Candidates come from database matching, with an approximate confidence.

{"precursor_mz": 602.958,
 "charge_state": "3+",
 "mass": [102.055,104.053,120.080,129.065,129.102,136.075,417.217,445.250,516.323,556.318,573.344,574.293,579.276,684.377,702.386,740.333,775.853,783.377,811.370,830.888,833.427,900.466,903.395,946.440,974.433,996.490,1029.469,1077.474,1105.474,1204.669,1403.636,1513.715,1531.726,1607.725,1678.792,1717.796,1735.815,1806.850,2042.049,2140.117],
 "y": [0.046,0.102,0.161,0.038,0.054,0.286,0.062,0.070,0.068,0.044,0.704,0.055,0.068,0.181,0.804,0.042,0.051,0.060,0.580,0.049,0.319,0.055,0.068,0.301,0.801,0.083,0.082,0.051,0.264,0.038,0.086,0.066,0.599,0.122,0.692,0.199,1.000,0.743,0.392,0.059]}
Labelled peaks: 516.323 y4 | 573.344 y5 +G | 702.386 y6 +E | 833.427 y7 +M | 417.217 y7^2 | 996.490 y8 +Y | 1531.726 y12 | 1678.792 y13 +F | 1735.815 y14 +G | 579.276 y14^3 | 129.065 b2 +AG | 811.370 b7 | 974.433 b8 +Y | 1105.474 b9 +M | 129.102 y1-18 | 556.318 y5-17 | 684.377 y6-18 | 1513.715 y12-18 | 1717.796 y14-18 | 783.377 a7 | 946.440 a8 | 1077.474 a9 | 1806.850 precursor | 102.055 immonium E | 104.053 immonium M | 120.080 immonium F | 136.075 immonium Y
Best hit: AGFYRSEYMEGNVRK
Estimated confidence: very high
Alternative assignments: none
Elemental formula: C79H119N23O24S; Share of listed intensity explained: 88%; Backbone bonds with an ion: 8 of 14; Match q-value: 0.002; Protein match: Aminopeptidase N (ANPEP, P15144); Precursor neutral mass: 1805.852 Da

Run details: Conditions of this sample: organism: Homo sapiens infected with Mycobacterium bovis BCG; strain: THP-1; material: macrophage-like cells (PMA-differentiated); treatment: infection with BCG-GFP; extract: HLA class I-bound peptides (W6/32 immunoprecipitation); fraction: pooled odd HPLC fractions. The spectra come from peptides that were not subjected to protease digestion. The spectra were recorded on Orbitrap Fusion Lumos.